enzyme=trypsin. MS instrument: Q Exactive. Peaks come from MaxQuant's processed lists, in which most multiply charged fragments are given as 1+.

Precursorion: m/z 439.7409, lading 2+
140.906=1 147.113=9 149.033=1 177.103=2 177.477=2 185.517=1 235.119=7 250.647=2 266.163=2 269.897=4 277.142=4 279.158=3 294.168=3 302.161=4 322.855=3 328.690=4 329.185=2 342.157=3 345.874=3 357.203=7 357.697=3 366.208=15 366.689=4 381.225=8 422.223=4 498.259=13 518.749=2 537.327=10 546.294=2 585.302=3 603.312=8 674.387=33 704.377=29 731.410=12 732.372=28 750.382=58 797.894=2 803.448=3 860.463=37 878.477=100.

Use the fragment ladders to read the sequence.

Given a precursor m/z of 439.7409 and a charge of 2+, the neutral mass equals 877.467 Da.

y series, C-terminal end first, starting from the mass of water plus a proton (19.018):
y1 147.113: +128.095 = K
y3 381.225: +234.112 = a gap, perhaps A + Y, or F + S, or H + P
y4 537.327: +156.102 = R
y5 674.387: +137.060 = H
y6 731.410: +57.023 = G
From the end of the y ladder to the whole peptide (MH+): 147.06 = F

The b series goes from the N-terminus, and its starting value is a proton (1.007):
b(n) 342.157: +341.150 = a gap, left open
b(n) 498.259: +156.102 = R
b(n) 732.372: +234.113 = a gap, perhaps A + Y, or F + S, or H + P
MH+ minus water minus the last b ion: 128.09 = K

Sequence with mass gaps: FGHR(234.113 Da)K.

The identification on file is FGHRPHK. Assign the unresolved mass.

Gap 234.113 -> PH (234.112)
The whole peptide comes to 877.467 Da, against 877.467 measured.

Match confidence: 0.98
Marked peaks: y1 147.11, a2 177.10, y2-H2O 266.16, y5-NH3++ 329.19, b3 342.16, y6-NH3++ 357.70, y6++ 366.21, b6++ 366.69, y3 381.23, b4 498.26, y4 537.33, y5 674.39, a6 704.38, y6 731.41, b6 732.37, precursor 878.48